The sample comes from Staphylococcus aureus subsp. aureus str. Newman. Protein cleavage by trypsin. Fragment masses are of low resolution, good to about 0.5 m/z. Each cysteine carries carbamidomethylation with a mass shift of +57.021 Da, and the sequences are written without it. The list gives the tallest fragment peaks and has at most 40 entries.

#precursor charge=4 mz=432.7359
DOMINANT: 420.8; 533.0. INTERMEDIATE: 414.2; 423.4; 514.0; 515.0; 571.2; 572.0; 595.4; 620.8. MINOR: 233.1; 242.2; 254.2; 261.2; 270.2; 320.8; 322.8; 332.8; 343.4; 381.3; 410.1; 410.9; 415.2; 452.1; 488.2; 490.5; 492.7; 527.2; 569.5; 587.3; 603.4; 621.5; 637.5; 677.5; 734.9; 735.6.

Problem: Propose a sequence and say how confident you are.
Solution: MGADIVLNHK[+8.0142]EDLVR[+10.0083] (0.99)

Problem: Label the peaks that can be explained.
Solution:
ion	m/z
y14 3+	533.0
y9 2+	571.2
y13 3+	514.0
y10 2+	620.8
y12 2+	734.9
b5	488.2
b6	587.3

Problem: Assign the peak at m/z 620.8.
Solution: m/z: 620.8 | Ion: y10 2+ | Description: the last 10 residues (VLNHKEDLVR), charge 2+

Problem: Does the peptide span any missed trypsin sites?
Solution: No, none.

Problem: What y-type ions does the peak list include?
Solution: y9, y10, y12, y13 and y14.